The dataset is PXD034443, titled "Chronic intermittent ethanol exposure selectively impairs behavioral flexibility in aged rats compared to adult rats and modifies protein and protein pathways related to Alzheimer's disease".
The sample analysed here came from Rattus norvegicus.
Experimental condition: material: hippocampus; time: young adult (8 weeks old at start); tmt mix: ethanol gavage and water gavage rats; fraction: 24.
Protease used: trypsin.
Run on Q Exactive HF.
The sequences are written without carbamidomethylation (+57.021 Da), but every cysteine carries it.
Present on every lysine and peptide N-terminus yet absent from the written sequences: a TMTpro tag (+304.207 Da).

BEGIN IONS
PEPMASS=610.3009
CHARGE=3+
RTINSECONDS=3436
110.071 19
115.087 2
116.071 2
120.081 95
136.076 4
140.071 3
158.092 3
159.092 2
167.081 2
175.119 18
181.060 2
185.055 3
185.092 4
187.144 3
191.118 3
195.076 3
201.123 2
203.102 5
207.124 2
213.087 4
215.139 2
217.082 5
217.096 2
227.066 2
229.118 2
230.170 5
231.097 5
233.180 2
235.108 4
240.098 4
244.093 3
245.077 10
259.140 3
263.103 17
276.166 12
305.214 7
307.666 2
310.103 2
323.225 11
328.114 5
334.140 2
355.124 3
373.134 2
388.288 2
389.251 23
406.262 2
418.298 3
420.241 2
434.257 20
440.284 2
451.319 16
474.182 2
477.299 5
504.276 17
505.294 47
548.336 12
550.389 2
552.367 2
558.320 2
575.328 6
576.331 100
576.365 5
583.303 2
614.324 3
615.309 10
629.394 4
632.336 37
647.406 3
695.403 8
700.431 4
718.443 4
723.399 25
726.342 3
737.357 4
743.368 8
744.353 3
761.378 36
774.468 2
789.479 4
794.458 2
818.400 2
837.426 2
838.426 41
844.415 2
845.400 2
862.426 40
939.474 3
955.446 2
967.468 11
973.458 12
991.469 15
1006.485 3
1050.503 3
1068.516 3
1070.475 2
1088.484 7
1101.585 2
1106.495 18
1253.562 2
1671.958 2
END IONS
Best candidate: EAAFDETEQDLTR (prob. 99%)
Mods: only the fixed ones; Formula: C71[13C]7H122N18[15N]2O30; Calculated monoisotopic mass: 1827.8811 Da; Explained intensity: 82%; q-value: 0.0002
Interpreted peaks:
- immonium F, 120.081
- y1-NH3, 158.092
- y1, 175.119
- int. LT-CO, 187.144
- int. DL-CO, 201.123
- int. ET-CO, 203.102
- int. ET-H2O, 213.087
- int. LT, 215.139
- int. DE-CO, 217.082
- int. DE-H2O, 227.066
- int. DL, 229.118
- int. ET, 231.097
- int. FD-CO, 235.108
- int. QD, 244.093
- int. DE, 245.077
- y2-NH3, 259.140
- int. FD, 263.103
- y2, 276.166
- whole tag, 305.214
- y5-H2O²⁺, 307.666
- int. AFD, 334.140
- int. EQD-H2O, 355.124
- int. EQD, 373.134
- y3, 389.251
- a1, 406.262
- b1, 434.257
- int. TEQD, 474.182
- a2, 477.299
- y4, 504.276
- b2, 505.294
- a3, 548.336
- b3-H2O, 558.320
- b3, 576.331
- y5-H2O, 614.324
- y5-NH3, 615.309
- y5, 632.336
- a4, 695.403
- b4, 723.399
- y6-H2O, 743.368
- y6-NH3, 744.353
- y6, 761.378
- b5, 838.426
- y7-H2O, 844.415
- y7-NH3, 845.400
- y7, 862.426
- a6, 939.474
- b6, 967.468
- y8-H2O, 973.458
- y8, 991.469
- b7-H2O, 1050.503
- b7, 1068.516
- y9-H2O, 1088.484
- y9, 1106.495
- y10, 1253.562